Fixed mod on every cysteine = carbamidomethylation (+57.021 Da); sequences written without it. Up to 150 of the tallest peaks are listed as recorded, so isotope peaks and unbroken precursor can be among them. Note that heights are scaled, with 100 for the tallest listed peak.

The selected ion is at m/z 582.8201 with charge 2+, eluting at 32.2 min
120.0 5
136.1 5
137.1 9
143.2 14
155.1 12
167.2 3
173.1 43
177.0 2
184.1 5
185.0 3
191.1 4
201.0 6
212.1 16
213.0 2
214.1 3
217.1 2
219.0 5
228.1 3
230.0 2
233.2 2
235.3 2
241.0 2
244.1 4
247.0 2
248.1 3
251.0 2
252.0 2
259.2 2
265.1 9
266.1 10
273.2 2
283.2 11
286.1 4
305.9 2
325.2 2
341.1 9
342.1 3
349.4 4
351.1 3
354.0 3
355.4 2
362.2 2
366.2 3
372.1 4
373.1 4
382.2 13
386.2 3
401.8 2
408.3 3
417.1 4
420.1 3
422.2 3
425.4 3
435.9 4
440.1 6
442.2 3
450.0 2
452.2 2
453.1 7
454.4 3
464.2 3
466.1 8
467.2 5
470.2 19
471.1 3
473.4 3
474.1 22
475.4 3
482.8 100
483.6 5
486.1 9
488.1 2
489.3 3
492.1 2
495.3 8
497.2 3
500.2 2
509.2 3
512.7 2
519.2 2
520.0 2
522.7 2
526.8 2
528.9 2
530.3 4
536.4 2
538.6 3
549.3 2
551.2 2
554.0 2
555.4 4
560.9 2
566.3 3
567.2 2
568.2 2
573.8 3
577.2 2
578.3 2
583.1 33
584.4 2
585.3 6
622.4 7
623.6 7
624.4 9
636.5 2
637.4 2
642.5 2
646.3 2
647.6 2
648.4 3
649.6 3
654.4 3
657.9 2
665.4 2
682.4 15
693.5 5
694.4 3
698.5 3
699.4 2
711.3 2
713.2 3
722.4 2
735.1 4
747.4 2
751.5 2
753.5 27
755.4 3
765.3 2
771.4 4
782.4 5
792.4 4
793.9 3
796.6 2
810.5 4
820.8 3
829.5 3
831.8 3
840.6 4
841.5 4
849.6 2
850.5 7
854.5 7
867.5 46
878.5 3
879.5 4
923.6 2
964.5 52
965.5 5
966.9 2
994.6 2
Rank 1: SLPNEEIVQK(+8), near certain
Calculated monoisotopic mass: 1163.6278 Da | Mass error: -1.8 ppm | Share of listed intensity explained: 39% | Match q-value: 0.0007 | Order not shown by the fragments: S1-L2
Fragment assignments: y1-H2O = 137.1; y1 = 155.1; a2 = 173.1; y2-NH3 = 266.1; y2 = 283.2; y3 = 382.2; y8²⁺ = 482.8; y4 = 495.3; y5 = 624.4; y6 = 753.5; y7 = 867.5; y8 = 964.5; y8+i = 965.5

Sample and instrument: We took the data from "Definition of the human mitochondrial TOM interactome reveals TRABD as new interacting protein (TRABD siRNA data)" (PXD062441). Origin (species): Homo sapiens. Experimental condition: strain: HEK293 Flp-In T-REx; material: whole cell lysate; medium: SILAC DMEM high glucose with 10% dialyzed FBS; time: 72 h after siRNA transfection; silac mix: TRABD siRNA versus non-targeting siRNA. Proteins were proteolysed with trypsin. The instrument in this experiment was Orbitrap Ascend; ions were fragmented by HCD. The fragment scans are low resolution (about ±0.5 m/z).